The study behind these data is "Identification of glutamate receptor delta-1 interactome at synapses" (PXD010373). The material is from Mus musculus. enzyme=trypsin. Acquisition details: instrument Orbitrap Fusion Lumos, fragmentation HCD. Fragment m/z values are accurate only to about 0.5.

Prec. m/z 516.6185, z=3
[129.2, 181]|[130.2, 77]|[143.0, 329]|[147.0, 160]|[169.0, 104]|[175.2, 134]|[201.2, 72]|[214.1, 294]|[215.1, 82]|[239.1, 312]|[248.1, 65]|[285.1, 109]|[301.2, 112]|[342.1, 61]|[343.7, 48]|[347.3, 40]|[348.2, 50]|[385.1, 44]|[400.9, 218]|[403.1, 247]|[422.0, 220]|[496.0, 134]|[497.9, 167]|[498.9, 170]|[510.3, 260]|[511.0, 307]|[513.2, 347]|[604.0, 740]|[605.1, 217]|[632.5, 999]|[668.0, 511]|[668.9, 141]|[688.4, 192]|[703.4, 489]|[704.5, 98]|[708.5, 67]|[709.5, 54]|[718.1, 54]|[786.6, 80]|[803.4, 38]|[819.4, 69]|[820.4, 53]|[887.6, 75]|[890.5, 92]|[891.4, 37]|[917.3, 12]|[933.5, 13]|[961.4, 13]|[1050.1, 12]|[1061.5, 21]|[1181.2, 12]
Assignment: AAAAGPGAASEHRLLR [secure, 99%]
PTMs: none
Elemental formula: C65H110N24O20
Identified fragments:
- b2+, 143.0
- y1+, 175.2
- y3++, 201.2
- b3+, 214.1
- b4+, 285.1
- b5+, 342.1
- y11+++, 403.1
- y12+++, 422.0
- b7+ or b12++, 496.0
- prec-H2O+++, 511.0
- y11++, 604.0
- y12++, 632.5
- y13++, 668.0
- y14++, 703.4